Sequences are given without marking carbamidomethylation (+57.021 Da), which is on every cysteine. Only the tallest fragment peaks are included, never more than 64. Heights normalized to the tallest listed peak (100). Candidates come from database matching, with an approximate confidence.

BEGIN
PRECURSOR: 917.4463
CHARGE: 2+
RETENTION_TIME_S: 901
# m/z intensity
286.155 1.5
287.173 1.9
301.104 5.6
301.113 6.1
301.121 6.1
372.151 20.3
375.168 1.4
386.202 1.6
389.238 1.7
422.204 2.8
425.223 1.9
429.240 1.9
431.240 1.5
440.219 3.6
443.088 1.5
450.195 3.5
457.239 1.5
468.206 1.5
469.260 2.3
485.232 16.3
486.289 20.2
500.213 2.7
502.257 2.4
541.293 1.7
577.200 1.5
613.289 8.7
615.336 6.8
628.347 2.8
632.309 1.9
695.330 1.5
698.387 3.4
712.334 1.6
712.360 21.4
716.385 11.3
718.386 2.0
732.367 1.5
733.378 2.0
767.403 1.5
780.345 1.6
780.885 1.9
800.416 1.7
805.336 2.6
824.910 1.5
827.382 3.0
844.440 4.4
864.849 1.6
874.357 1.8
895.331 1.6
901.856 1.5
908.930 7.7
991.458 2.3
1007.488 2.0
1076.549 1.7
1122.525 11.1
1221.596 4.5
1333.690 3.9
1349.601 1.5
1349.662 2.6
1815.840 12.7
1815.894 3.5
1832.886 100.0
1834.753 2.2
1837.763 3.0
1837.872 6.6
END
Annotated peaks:
* 301.113 = b3
* 372.151 = b4
* 389.238 = y3
* 457.239 = a5
* 468.206 = b5-NH3
* 469.260 = y4-NH3
* 485.232 = b5
* 486.289 = y4
* 613.289 = b6
* 615.336 = y5
* 695.330 = b7-NH3
* 712.360 = b7
* 716.385 = y6
* 767.403 = y13++
* 827.382 = b8
* 844.440 = y7
* 908.930 = p-NH3++
* 1007.488 = y8
* 1122.525 = y9
* 1221.596 = y10
* 1349.662 = y11
Top hit: GNEAIQVDYQTEPLEK [99%]
Modified residues: none | Elemental formula: C79H124N20O30 | Precursor mass error: -0.6 ppm | Intensity explained: 42% | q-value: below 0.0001 | Protein match: Efflux transporter, RND family, MFP subunit (Amuc_0102, B2ULQ3) | Position in protein: 26-41 | Protein's organism: Akkermansia muciniphila | Measured neutral mass: 1832.878 Da | Order not shown by the fragments: G1-E3, L14-K16

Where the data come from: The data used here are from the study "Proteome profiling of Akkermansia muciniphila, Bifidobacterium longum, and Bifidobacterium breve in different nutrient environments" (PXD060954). In terms of species, the sample is from Akkermansia muciniphila ATCC BAA-835. Sample details: strain: ATCC BAA-835; treatment: monoculture; medium: BHI base medium; material: cell pellet; time: 24 h. Digestion protease: trypsin. Data acquired on timsTOF Pro.